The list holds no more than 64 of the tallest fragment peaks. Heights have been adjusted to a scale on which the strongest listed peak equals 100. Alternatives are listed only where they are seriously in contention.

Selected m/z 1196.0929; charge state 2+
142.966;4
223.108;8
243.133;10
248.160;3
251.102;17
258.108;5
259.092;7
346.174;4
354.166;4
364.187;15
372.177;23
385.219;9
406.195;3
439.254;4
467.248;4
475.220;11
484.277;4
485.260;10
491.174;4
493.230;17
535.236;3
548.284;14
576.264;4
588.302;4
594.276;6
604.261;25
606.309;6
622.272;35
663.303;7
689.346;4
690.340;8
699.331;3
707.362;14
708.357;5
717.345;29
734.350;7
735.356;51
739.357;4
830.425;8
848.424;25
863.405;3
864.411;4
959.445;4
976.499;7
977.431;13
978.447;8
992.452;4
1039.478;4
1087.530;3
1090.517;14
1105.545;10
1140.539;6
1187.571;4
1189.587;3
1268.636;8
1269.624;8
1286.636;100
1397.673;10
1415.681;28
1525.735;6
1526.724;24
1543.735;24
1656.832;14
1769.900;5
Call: SYLEELIQEPVLENADYHTK
Match confidence: 99%
Mods: none
Theoretical neutral mass: 2390.1642 Da
Mass error: +3.0 ppm
Matched intensity: 83%
Source protein: UspA domain-containing protein (Celly_2045, F0RDV6)
Protein positions: 253-272
Organism: Cellulophaga lytica
Observed mass: 2390.171 Da
Residues whose order the peaks leave open: S1-Y2, E13-N14, A15-D16, T19-K20
Identified fragments:
a2 223.108
int LE 243.133
y2 248.160
b2 251.102
int QE 258.108
int EE 259.092
b3-H2O 346.174
int LEE-H2O 354.166
b3 364.187
int LEE 372.177
y3 385.219
int YLE 406.195
int EPVL 439.254
b4-H2O 475.220
int ELIQ 484.277
int LEEL 485.260
b4 493.230
int YLEE 535.236
y4 548.284
a5 594.276
b5-H2O 604.261
b5 622.272
a6 707.362
b6-H2O 717.345
y6 734.350
b6 735.356
b7-H2O 830.425
b8 976.499
y8 977.431
b9-H2O 1087.530
y9 1090.517
b9 1105.545
precursor-NH3^2+ 1187.571
y10 1189.587
y11-H2O 1268.636
y11 1286.636
y12-H2O 1397.673
y12 1415.681
y13-H2O 1525.735
y13-NH3 1526.724
y13 1543.735
y14 1656.832
y15 1769.900

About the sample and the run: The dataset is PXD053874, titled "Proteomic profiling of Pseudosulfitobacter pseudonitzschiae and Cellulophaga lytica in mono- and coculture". Species in the dataset: Cellulophaga lytica and Pseudosulfitobacter pseudonitzschiae. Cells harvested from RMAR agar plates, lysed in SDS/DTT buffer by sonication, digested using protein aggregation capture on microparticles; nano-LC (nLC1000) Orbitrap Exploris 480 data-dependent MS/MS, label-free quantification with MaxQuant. Experimental condition: material: cells from agar colonies; medium: RMAR agar (1.2% agar). Proteolysis: trypsin. Tandem mass spectra were obtained on Orbitrap Exploris 480 by means of HCD fragmentation.